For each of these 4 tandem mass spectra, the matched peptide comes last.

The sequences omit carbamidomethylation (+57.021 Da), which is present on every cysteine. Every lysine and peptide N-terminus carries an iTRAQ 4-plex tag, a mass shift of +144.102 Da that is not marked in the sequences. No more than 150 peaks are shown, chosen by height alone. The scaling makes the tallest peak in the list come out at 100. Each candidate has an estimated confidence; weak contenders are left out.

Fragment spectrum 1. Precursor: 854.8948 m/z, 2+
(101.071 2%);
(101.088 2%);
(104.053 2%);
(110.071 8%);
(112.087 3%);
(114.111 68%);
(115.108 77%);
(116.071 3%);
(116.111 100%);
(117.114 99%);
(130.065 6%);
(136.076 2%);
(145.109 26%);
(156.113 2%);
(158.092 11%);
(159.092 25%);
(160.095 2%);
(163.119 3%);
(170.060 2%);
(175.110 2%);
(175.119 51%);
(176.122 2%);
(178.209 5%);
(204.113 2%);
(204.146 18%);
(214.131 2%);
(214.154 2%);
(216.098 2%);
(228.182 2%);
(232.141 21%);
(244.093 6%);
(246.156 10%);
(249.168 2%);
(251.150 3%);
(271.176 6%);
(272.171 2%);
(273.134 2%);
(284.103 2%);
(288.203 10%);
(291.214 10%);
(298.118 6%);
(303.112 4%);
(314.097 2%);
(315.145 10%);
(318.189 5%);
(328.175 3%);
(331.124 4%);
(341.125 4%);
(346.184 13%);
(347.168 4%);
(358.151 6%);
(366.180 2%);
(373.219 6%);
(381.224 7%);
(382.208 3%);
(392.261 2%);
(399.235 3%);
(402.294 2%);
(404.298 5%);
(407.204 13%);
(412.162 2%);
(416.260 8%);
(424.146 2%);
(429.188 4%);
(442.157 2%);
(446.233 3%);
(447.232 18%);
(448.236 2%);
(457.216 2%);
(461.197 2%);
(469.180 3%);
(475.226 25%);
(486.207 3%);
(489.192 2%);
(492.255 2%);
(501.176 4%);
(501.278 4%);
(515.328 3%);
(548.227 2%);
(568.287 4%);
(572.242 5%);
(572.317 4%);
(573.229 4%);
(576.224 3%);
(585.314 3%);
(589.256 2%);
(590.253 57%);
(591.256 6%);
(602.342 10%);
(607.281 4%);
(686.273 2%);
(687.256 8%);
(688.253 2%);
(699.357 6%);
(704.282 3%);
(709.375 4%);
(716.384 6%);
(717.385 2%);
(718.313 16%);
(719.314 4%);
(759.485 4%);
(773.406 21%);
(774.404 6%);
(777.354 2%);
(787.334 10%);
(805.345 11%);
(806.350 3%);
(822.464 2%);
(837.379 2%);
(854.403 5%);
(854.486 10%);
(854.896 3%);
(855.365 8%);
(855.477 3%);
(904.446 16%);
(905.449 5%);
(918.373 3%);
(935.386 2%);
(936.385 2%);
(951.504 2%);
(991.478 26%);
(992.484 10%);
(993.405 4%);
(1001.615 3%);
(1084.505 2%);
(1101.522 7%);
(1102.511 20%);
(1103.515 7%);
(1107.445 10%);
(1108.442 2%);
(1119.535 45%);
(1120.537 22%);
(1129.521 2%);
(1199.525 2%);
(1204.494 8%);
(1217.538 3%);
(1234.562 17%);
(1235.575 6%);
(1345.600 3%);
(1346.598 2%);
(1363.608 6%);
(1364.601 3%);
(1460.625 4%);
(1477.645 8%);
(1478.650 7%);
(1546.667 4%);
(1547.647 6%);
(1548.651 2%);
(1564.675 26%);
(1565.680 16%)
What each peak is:
m/z 175.119: y1 +R
m/z 288.203: y2 +I
m/z 416.260: y3 +Q
m/z 602.342: y4 +W
m/z 716.384: y5 +N
m/z 773.406: y6 +G
m/z 904.446: y7 +M
m/z 991.478: y8 +S
m/z 1119.535: y9 +Q
m/z 1234.562: y10 +D
m/z 1363.608: y11 +E
m/z 1477.645: y12 +N
m/z 232.141: b1 +S
m/z 346.184: b2 +N
m/z 475.226: b3 +E
m/z 590.253: b4 +D
m/z 718.313: b5 +Q
m/z 805.345: b6 +S
m/z 936.385: b7 +M
m/z 993.405: b8 +G
m/z 1107.445: b9 +N
m/z 158.092: y1-NH3
m/z 271.176: y2-NH3
m/z 399.235: y3-NH3
m/z 585.314: y4-NH3
m/z 699.357: y5-NH3
m/z 1101.522: y9-H2O
m/z 1102.511: y9-NH3
m/z 1217.538: y10-NH3
m/z 1345.600: y11-H2O
m/z 1460.625: y12-NH3
m/z 328.175: b2-H2O
m/z 457.216: b3-H2O
m/z 572.242: b4-H2O
m/z 573.229: b4-NH3
m/z 787.334: b6-H2O
m/z 918.373: b7-H2O
m/z 204.146: a1
m/z 318.189: a2
m/z 447.232: a3
m/z 777.354: a6
m/z 854.896: parent^2
m/z 216.098: internal QS
m/z 244.093: internal NE
m/z 303.112: internal MGN
m/z 315.145: internal WQ
m/z 331.124: internal DQS
m/z 358.151: internal GNW
m/z 429.188: internal NWQ
m/z 486.207: internal GNWQ
m/z 489.192: internal MGNW
m/z 101.071: immonium Q
m/z 104.053: immonium M
m/z 112.087: immonium R-NH3
m/z 159.092: immonium W
m/z 145.109: intact tag
m/z 114.111: reporter
m/z 115.108: reporter
m/z 116.111: reporter
m/z 117.114: reporter
m/z 160.095: immonium W iso1
m/z 176.122: y1 iso1
m/z 448.236: a3 iso1
m/z 591.256: b4 iso1
m/z 717.385: y5 iso1
m/z 719.314: b5 iso1
m/z 774.404: y6 iso1
m/z 806.350: b6 iso1
m/z 905.449: y7 iso1
m/z 992.484: y8 iso1
m/z 1103.515: y9-NH3 iso1
m/z 1108.442: b9 iso1
m/z 1120.537: y9 iso1
m/z 1235.575: y10 iso1
m/z 1346.598: y11-H2O iso1
m/z 1364.601: y11 iso1
m/z 1478.650: y12 iso1
Possible peptides:
1) SNEDQSMGNWQIR (confidence 99%)
Modifications: only the fixed ones
Protein match: Prelamin-A/C (Lmna, P48678)
Species: Mus musculus
Neutral mass: 1707.775 Da

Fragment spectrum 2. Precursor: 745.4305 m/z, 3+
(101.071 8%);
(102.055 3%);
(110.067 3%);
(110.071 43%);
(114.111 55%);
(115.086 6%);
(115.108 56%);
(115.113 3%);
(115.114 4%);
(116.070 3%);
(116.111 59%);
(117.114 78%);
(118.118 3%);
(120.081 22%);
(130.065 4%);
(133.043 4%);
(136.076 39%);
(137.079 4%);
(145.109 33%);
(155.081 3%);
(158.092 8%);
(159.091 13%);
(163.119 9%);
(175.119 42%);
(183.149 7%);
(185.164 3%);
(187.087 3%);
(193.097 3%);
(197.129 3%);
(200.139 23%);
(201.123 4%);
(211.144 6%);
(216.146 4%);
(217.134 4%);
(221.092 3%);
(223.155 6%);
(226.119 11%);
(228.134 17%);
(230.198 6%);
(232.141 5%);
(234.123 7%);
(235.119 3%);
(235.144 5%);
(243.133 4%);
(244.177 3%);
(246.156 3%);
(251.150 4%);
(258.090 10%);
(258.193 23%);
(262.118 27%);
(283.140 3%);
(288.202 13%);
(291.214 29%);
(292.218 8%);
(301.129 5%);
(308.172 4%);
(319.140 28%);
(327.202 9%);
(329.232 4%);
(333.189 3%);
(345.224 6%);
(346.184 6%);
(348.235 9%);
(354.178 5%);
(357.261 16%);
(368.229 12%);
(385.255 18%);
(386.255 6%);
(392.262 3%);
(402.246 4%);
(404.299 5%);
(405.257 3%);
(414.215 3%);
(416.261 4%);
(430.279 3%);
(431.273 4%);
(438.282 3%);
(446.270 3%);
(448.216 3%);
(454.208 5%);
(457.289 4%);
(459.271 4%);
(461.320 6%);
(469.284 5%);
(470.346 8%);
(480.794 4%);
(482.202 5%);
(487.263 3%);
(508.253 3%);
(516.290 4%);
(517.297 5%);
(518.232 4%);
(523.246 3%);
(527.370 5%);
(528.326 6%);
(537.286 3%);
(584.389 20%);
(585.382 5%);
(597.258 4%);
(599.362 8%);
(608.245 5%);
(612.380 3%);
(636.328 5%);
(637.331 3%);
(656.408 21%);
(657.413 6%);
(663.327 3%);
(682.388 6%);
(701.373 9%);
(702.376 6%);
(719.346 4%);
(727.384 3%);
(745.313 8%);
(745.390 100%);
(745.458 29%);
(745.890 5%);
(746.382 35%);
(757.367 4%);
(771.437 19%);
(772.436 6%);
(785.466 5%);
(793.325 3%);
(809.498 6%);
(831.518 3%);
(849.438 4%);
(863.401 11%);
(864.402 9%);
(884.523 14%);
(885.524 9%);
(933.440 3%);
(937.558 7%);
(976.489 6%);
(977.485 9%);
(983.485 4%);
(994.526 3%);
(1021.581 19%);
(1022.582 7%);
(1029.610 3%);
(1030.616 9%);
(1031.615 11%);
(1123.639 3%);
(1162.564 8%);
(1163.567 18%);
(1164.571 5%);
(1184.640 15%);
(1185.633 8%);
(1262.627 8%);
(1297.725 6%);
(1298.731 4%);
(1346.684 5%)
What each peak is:
m/z 175.119: y1 +R
m/z 288.202: y2 +L
m/z 385.255: y3 +P
m/z 656.408: y6 +ATV
m/z 771.437: y7 +D
m/z 884.523: y8 +L
m/z 1021.581: y9 +H
m/z 1184.640: y10 +Y
m/z 1297.725: y11 +L
m/z 258.193: b1 +L
m/z 357.261: b2 +V
m/z 470.346: b3 +I
m/z 527.370: b4 +G
m/z 584.389: b5 +G
m/z 809.498: b7 +PQ
m/z 937.558: b8 +Q
m/z 158.092: y1-NH3
m/z 368.229: y3-NH3
m/z 230.198: a1
m/z 228.134: internal IGG
m/z 283.140: internal GPQ
m/z 327.202: internal VIGG
m/z 354.178: internal PQQ
m/z 414.215: internal LYH
m/z 101.071: immonium Q
m/z 110.071: immonium H
m/z 136.076: immonium Y
m/z 145.109: intact tag
m/z 114.111: reporter
m/z 115.108: reporter
m/z 115.113: reporter
m/z 115.114: reporter
m/z 116.111: reporter
m/z 117.114: reporter
m/z 118.118: reporter iso1
m/z 137.079: immonium Y iso1
m/z 386.255: y3 iso1
m/z 657.413: y6 iso1
m/z 772.436: y7 iso1
m/z 885.524: y8 iso1
m/z 1022.582: y9 iso1
m/z 1185.633: y10 iso1
m/z 1298.731: y11 iso1
Possible peptides:
1) LVIGGPQQLYHLDATVPLR (confidence 99%)
Modifications: only the fixed ones
Protein match: PIH1 domain-containing protein 1 (Pih1d1, Q9CQJ2)
Species: Mus musculus
Neutral mass: 2233.270 Da

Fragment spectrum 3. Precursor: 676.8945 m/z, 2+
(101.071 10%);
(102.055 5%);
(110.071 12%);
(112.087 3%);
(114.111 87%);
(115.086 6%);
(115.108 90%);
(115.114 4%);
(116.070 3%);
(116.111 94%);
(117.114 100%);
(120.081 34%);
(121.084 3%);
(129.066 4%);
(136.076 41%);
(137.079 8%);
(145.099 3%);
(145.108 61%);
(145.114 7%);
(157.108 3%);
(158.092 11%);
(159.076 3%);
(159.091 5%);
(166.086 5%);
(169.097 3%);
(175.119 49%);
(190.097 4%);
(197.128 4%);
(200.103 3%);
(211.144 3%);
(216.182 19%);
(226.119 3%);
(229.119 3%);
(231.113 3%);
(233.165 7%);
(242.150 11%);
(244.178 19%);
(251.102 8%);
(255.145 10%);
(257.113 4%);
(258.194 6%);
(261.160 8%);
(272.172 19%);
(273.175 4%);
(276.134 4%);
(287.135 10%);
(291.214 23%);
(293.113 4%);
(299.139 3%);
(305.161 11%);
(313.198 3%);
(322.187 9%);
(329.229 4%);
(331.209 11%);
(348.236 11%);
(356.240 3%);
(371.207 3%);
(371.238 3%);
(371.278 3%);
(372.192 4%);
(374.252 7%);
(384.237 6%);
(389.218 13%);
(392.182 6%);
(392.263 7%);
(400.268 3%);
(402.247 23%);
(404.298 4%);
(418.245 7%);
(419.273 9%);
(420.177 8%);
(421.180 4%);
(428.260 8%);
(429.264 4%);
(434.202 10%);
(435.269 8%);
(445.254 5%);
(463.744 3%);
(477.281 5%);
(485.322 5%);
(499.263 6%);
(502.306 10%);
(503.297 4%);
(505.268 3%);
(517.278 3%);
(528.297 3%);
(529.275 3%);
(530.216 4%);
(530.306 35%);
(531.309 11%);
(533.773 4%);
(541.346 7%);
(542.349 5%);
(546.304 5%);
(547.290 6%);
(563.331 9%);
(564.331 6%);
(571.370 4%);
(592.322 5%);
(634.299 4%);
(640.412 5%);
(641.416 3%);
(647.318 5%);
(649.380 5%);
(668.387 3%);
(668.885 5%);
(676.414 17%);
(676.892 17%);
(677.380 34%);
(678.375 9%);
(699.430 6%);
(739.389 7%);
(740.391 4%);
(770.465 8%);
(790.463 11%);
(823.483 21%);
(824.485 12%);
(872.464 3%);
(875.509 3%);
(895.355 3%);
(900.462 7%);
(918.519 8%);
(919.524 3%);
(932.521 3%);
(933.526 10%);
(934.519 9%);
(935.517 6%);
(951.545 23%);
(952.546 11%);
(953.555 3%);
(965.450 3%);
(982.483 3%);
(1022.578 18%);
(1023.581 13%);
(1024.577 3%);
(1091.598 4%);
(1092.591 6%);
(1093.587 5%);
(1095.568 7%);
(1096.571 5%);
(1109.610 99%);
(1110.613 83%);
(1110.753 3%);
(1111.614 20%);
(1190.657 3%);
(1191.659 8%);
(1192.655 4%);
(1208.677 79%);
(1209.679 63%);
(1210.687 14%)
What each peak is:
m/z 175.119: y1 +R
m/z 322.187: y2 +F
m/z 435.269: y3 +L
m/z 563.331: y4 +Q
m/z 823.483: y6 +FL
m/z 951.545: y7 +Q
m/z 1022.578: y8 +A
m/z 1109.610: y9 +S
m/z 244.178: b1 +V
m/z 331.209: b2 +S
m/z 402.247: b3 +A
m/z 530.306: b4 +Q
m/z 790.463: b6 +FL
m/z 918.519: b7 +Q
m/z 157.108: y1-H2O
m/z 158.092: y1-NH3
m/z 305.161: y2-NH3
m/z 418.245: y3-NH3
m/z 546.304: y4-NH3
m/z 1091.598: y9-H2O
m/z 1092.591: y9-NH3
m/z 313.198: b2-H2O
m/z 384.237: b3-H2O
m/z 216.182: a1
m/z 374.252: a3
m/z 668.387: parent-NH3^2
m/z 676.892: parent^2
m/z 159.076: internal SA
m/z 200.103: internal AQ
m/z 233.165: internal FL-CO
m/z 242.150: internal LQ
m/z 261.160: internal FL
m/z 276.134: internal QF
m/z 287.135: internal SAQ
m/z 389.218: internal QFL
m/z 434.202: internal SAQF
m/z 502.306: internal FLQL
m/z 517.278: internal QFLQ
m/z 101.071: immonium Q
m/z 112.087: immonium R-NH3
m/z 120.081: immonium F
m/z 145.108: intact tag
m/z 114.111: reporter
m/z 115.108: reporter
m/z 115.114: reporter
m/z 116.111: reporter
m/z 117.114: reporter
m/z 121.084: immonium F iso1
m/z 531.309: b4 iso1
m/z 564.331: y4 iso1
m/z 824.485: y6 iso1
m/z 919.524: b7 iso1
m/z 952.546: y7 iso1
m/z 953.555: y7 iso2
m/z 1023.581: y8 iso1
m/z 1024.577: y8 iso2
m/z 1093.587: y9-NH3 iso1
m/z 1110.613: y9 iso1
m/z 1111.614: y9 iso2
Possible peptides:
1) VSAQFLQLFR (confidence 99%)
Modifications: only the fixed ones
Protein match: Methionine--tRNA ligase, mitochondrial (Mars2, Q499X9)
Species: Mus musculus
Neutral mass: 1351.774 Da

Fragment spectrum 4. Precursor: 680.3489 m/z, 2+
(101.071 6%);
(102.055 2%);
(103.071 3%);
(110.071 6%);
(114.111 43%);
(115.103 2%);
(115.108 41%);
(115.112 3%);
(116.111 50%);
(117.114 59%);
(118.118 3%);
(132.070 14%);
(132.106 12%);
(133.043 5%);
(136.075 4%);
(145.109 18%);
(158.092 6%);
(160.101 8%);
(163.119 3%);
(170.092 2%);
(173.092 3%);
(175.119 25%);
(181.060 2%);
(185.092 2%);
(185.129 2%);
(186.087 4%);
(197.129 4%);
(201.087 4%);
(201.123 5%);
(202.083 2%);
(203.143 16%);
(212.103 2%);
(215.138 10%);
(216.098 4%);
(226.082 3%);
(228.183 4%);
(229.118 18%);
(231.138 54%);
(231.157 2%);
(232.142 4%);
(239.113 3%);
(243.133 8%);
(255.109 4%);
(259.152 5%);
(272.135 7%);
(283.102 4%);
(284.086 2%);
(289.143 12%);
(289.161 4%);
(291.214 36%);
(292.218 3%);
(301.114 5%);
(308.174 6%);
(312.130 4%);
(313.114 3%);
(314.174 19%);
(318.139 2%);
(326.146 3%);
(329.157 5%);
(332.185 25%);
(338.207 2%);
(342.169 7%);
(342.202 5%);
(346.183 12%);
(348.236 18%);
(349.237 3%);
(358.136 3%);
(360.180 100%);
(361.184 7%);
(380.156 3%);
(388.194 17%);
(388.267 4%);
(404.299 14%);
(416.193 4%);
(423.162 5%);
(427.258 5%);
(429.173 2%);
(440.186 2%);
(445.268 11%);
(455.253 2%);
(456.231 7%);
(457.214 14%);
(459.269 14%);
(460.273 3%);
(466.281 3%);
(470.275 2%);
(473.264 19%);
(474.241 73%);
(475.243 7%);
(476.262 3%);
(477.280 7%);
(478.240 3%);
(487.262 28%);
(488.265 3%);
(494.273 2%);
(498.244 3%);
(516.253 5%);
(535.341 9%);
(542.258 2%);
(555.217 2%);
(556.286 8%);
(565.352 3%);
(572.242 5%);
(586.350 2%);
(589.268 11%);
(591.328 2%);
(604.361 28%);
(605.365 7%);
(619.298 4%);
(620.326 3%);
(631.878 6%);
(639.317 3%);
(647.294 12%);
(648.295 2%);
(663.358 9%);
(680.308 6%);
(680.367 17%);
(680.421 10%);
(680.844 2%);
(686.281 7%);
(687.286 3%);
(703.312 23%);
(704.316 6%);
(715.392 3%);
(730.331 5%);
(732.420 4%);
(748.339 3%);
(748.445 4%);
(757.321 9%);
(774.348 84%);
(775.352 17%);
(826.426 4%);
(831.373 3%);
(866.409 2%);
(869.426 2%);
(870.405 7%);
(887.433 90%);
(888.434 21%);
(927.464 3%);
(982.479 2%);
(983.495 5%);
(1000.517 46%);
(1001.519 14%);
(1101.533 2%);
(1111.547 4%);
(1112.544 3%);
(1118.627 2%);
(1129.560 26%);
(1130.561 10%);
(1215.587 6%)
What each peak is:
m/z 291.214: y1 +K
m/z 348.236: y2 +G
m/z 477.280: y3 +E
m/z 663.358: y4 +W
m/z 332.185: y4^2
m/z 826.426: y5 +Y
m/z 927.464: y6 +T
m/z 1101.533: y8 +SS
m/z 259.152: b1 +N
m/z 346.183: b2 +S
m/z 459.269: y3-H2O
m/z 542.258: y8-H2O^2
m/z 329.157: b2-NH3
m/z 416.193: b3-NH3
m/z 516.253: b4-H2O
m/z 231.157: a1
m/z 102.055: immonium E
m/z 136.075: immonium Y
m/z 145.109: intact tag
m/z 114.111: reporter
m/z 115.103: reporter
m/z 115.108: reporter
m/z 115.112: reporter
m/z 116.111: reporter
m/z 117.114: reporter
m/z 118.118: reporter iso1
m/z 292.218: y1 iso1
m/z 349.237: y2 iso1
m/z 460.273: y3-H2O iso1
Possible peptides:
1) NSSTYWEGK (confidence 90%)
Modifications: only the fixed ones
Protein match: Threonine--tRNA ligase 1, cytoplasmic (Tars1, Q9D0R2)
Species: Mus musculus
Neutral mass: 1358.683 Da

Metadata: Species of origin: Mus musculus. Sample conditions: material: sperm; itraq mix: Cmtm4 knockout and wild type. The peptides result from digestion with trypsin. The instrument was Q Exactive.